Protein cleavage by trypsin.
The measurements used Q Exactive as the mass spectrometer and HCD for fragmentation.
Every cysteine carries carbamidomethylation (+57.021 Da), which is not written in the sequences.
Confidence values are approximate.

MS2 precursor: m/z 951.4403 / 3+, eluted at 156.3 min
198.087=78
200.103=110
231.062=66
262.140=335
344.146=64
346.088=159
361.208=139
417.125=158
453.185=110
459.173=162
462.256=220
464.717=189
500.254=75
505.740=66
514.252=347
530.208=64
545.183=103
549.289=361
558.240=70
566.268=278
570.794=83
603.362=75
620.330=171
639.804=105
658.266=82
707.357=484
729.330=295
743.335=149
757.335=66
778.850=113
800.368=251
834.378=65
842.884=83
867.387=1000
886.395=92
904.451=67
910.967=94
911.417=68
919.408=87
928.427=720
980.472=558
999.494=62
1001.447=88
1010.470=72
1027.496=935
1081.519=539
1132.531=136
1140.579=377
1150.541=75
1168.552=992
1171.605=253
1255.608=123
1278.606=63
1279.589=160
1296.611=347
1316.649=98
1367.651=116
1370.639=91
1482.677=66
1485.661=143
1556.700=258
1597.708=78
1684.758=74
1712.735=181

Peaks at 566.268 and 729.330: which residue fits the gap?
Between the peaks lies a gap of 163.062, matching tyrosine (Y), for which the residue mass is 163.063.

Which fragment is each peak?
y2: 262.14
y3: 361.21
y4: 462.26
y5: 549.29
y6: 620.33
y7: 707.36
y8: 867.39
y9: 980.47
y10: 1081.52
y11: 1168.55
y12: 1296.61
y13: 1367.65
y14: 1482.68
y15: 1597.71
y16: 1712.74
b4: 453.19
b5: 566.27
b6: 729.33
b7: 800.37
b8: 928.43
b8(2+): 464.72
b9: 1027.50
b9(2+): 514.25
b10: 1140.58
b10(2+): 570.79
b11: 1255.61
b12: 1370.64
b13: 1485.66
b13(2+): 743.34
b14: 1556.70
b14(2+): 778.85
b15: 1684.76
b15(2+): 842.88
b16(2+): 886.40
y11-18: 1150.54
y12-18: 1278.61
y12-17: 1279.59
y12-18(2+): 639.80
b9-17: 1010.47
b9-17(2+): 505.74
a9: 999.49
int. AQ: 200.10
int. DD: 231.06
int. IDD: 344.15
int. DDD: 346.09
int. DDDA: 417.13
int. IDDD: 459.17

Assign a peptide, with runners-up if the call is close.
1. SNNHIYAQVIDDDAQSTLCSASTVDK 99%

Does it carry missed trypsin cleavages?
Count: 0.

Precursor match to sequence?
From the calculated m/z, 951.4383, an error of +2.1 ppm follows.

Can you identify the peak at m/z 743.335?
m/z 743.335 is b13(2+): the first 13 residues (SNNHIYAQVIDDD), charge 2+.

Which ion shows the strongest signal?
You are looking at y8 at m/z 867.387, which corresponds to the last 8 residues (CSASTVDK), charge 1+.